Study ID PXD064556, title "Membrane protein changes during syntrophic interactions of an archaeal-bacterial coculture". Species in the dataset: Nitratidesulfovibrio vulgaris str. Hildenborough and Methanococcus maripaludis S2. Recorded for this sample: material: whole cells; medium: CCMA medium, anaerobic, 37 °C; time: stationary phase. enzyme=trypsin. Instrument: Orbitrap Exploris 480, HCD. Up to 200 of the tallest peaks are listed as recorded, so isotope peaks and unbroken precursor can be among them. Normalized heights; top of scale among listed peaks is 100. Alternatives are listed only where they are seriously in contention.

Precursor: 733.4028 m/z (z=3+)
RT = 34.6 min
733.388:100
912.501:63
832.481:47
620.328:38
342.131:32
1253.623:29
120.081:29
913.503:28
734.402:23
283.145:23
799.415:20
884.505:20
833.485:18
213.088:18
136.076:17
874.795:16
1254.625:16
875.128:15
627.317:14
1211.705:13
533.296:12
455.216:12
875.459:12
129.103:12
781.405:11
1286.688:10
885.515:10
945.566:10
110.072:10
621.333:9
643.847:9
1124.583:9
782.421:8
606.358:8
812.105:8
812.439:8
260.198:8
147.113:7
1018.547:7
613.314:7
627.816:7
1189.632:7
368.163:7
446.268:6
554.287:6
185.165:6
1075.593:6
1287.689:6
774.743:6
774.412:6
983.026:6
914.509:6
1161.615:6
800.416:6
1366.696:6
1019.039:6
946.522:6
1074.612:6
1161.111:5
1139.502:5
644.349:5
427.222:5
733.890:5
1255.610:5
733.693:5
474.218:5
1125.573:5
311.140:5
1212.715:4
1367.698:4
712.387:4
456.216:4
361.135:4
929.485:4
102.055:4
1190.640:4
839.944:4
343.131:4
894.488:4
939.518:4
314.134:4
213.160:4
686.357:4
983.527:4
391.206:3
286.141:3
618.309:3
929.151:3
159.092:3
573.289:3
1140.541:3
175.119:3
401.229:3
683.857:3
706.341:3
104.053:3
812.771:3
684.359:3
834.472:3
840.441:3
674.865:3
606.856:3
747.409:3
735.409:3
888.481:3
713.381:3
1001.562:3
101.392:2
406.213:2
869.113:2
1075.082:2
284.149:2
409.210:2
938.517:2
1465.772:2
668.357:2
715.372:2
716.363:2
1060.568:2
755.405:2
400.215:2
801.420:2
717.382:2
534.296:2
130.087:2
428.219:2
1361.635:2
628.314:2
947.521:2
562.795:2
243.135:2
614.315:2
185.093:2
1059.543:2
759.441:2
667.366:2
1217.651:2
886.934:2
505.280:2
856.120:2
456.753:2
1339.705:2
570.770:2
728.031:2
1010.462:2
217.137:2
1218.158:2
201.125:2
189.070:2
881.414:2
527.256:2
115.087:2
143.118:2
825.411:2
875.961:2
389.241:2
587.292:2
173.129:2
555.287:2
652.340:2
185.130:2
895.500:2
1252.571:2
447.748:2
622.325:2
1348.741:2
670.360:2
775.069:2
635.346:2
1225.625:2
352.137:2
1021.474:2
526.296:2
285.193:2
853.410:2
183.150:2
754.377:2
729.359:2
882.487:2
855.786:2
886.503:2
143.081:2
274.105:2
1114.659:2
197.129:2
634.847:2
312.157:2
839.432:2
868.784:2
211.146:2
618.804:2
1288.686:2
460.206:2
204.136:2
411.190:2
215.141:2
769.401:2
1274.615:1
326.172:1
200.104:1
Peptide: IMRPDVSLPDEIVISSGEIK
Estimated probability: 0.99
Modified residues: none; Explained intensity: 51%; Bonds covered: 16 of 19; Taxon: Methanococcus maripaludis; Measured neutral mass: 2197.187 Da
Ions assigned:
- 102.055: imm(E)
- 104.053: imm(M)
- 129.103: y1-H2O
- 130.087: y1-NH3
- 147.113: y1
- 173.129: internal SL-CO
- 183.150: internal LP-CO
- 185.093: internal PD-CO
- 185.165: internal IV-CO
- 201.125: internal SL
- 211.146: internal LP
- 213.088: internal PD
- 213.160: internal IV
- 215.141: internal EI-CO
- 217.137: a2
- 243.135: internal EI
- 260.198: y2
- 274.105: internal SGE
- 312.157: internal PDV
- 326.172: internal LPD
- 342.131: internal PDE
- 343.131: internal PDE isotope
- 361.135: internal SSGE
- 389.241: y3
- 391.206: b7-H2O^2
- 400.215: b7^2
- 401.229: b3
- 446.268: y4
- 447.748: b8-H2O^2
- 455.216: internal LPDE
- 456.216: internal LPDE isotope
- 456.753: b8^2
- 505.280: b9^2
- 533.296: y5
- 534.296: y5 isotope
- 554.287: b10-NH3^2
- 562.795: b10^2
- 613.314: b5
- 614.315: b5 isotope
- 618.309: b11-H2O^2
- 620.328: y6
- 621.333: y6 isotope
- 627.317: b11^2
- 627.816: b11^2 isotope
- 628.314: b11^2 2nd isotope
- 634.847: y12-H2O^2
- 635.346: y12-H2O^2 isotope
- 643.847: y12^2
- 644.349: y12^2 isotope
- 667.366: internal PDEIVI
- 683.857: b12^2
- 684.359: b12^2 isotope
- 712.387: b6
- 781.405: b7-H2O
- 799.415: b7
- 800.416: b7 isotope
- 801.420: b7 2nd isotope
- 832.481: y8
- 833.485: y8 isotope
- 884.505: a8
- 885.515: a8 isotope
- 894.488: b8-H2O
- 912.501: b8
- 913.503: b8 isotope
- 914.509: b8 2nd isotope
- 945.566: y9
- 1074.612: y10
- 1124.583: b10
- 1189.632: y11
- 1190.640: y11 isotope
- 1225.625: a11
- 1253.623: b11
- 1286.688: y12
- 1287.689: y12 isotope
- 1288.686: y12 2nd isotope
- 1366.696: b12
- 1367.698: b12 isotope
- 1465.772: b13
Likely interfering peptide: FYGMLGDLASKADGSAHPLLEVRDEIK/4 at m/z 733.88, with b2 311.140, b3 368.163, y6 759.441, y7 888.481, y8 1001.562, y9 1114.659, y10 1211.705, b12 1254.625